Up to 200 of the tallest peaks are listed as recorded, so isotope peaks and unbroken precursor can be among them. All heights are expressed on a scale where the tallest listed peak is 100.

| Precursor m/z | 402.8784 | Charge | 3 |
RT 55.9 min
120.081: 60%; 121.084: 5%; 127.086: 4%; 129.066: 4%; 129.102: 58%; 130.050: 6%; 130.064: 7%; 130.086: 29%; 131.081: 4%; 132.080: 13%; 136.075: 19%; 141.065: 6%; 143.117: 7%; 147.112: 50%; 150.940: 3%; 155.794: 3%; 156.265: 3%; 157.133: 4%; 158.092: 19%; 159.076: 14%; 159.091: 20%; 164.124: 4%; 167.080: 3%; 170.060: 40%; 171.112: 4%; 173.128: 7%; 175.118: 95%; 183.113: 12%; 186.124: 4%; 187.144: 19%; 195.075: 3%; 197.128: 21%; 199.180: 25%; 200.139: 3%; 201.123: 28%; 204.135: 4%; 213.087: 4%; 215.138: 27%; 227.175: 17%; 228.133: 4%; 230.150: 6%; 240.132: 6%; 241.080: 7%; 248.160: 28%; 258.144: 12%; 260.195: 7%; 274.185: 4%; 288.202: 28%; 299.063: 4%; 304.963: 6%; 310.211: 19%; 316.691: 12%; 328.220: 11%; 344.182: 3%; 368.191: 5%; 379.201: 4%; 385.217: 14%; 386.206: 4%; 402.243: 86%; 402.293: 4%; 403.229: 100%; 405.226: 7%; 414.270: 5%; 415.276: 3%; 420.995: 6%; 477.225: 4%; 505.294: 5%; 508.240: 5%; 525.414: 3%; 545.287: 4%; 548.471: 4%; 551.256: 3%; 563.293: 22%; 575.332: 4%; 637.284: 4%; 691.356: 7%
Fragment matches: y1-18 = 129.102, y1 = 147.112, y1-17 = 130.086, y2 = 248.160, a2 = 199.180, b3-18 = 310.211, b2 = 227.175, b3 = 328.220, y2-18 = 230.150, y4 = 508.240, y3 = 379.201, y5 = 637.284, TLE internal = 344.182
Best hit: LITLEEEMTK (confidence 99%)
Modifications: none; Formula: C52H91N11O19S; Mass error: -6.6 ppm; Bond coverage: 7 of 9; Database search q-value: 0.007; Protein's organism: Mus musculus; Stretches of unproven order: L4-E5

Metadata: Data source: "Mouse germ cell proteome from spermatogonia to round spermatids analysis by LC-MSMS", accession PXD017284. Taxonomy: Mus musculus. Conditions of this sample: material: male germ cells; fraction: fraction 1. The proteins had been digested by trypsin. Spectra were recorded on Q Exactive HF using HCD fragmentation.